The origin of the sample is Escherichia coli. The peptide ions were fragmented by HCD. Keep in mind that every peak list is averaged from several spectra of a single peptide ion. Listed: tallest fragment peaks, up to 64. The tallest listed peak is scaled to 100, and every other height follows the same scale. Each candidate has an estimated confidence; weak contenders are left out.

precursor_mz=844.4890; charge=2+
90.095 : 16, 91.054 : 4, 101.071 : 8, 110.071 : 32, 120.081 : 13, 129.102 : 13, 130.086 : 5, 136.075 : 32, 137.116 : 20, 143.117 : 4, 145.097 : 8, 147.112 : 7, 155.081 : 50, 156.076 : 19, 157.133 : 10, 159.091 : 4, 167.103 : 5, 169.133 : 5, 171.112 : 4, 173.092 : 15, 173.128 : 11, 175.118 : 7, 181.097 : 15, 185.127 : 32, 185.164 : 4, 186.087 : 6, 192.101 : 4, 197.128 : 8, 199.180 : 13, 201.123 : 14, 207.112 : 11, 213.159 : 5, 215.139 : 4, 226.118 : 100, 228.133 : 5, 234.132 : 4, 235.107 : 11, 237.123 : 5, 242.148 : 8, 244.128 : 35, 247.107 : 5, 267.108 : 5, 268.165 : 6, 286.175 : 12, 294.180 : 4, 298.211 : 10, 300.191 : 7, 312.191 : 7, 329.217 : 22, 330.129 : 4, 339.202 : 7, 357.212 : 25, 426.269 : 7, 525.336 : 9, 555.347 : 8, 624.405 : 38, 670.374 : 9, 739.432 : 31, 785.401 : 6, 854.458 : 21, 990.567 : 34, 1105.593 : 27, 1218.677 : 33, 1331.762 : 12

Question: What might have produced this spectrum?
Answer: ATALILDK[+8.0142]DDVVQLR[+10.0083]
Posterior probability: 0.99

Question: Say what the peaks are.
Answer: y1 (185.127) | y2 (298.211) | y3 (426.269) | y4 (525.336) | y5 (624.405) | y6 (739.432) | y7 (854.458) | y8 (990.567) | y9 (1105.593) | y10 (1218.677) | y11 (1331.762) | b2 (173.092) | b3 (244.128) | b4 (357.212) | b2-H2O (155.081) | b3-H2O (226.118) | b4-H2O (339.202) | a2 (145.097) | a4 (329.217) | VQ internal (228.133) | QL internal (242.148) | TAL-H2O internal (268.165) | TAL internal (286.175) | DDV internal (330.129) | immonium Q (101.071)

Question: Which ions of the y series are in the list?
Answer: y1, y2, y3, y4, y5, y6, y7, y8, y9, y10 and y11.

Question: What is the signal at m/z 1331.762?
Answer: That peak, m/z 1331.762, is y11: the last 11 residues (ILDKDDVVQLR), charge 1+.